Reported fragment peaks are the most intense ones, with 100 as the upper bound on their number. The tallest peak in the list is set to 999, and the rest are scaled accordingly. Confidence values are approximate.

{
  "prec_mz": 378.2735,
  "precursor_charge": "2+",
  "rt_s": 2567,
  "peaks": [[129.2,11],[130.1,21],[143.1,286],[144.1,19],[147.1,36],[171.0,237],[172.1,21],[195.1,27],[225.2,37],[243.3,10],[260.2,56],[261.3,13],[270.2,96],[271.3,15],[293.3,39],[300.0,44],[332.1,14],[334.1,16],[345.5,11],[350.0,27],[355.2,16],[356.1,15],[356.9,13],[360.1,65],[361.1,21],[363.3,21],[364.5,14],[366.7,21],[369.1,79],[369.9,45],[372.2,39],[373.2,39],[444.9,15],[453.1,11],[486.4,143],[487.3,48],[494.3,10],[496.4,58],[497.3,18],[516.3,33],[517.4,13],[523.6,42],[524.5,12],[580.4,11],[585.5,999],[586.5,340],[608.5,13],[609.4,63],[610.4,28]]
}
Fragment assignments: {"585.5": "y5", "586.5": "y5 13C", "143.1": "a2", "171.0": "b2", "486.4": "y4", "270.2": "b3", "609.4": "b6", "496.4": "b5", "260.2": "y2", "487.3": "y4 13C", "293.3": "y5 2+", "373.2": "y3", "147.1": "y1", "610.4": "b6 13C", "130.1": "y1-NH3", "497.3": "b5 13C"}
Ranked matches:
1) LGVLLLK | 45%
2) GIVLLIK | 25%
3) anything else | 30%
The evidence is split between these peptides.

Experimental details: Sample details: run type: standard; material: synthetic tryptic peptide pool. For these measurements the instrument was Orbitrap Fusion ETD and fragmentation was done by CID. The fragment scans are low resolution (about ±0.5 m/z). Origin: chemical peptide synthesis.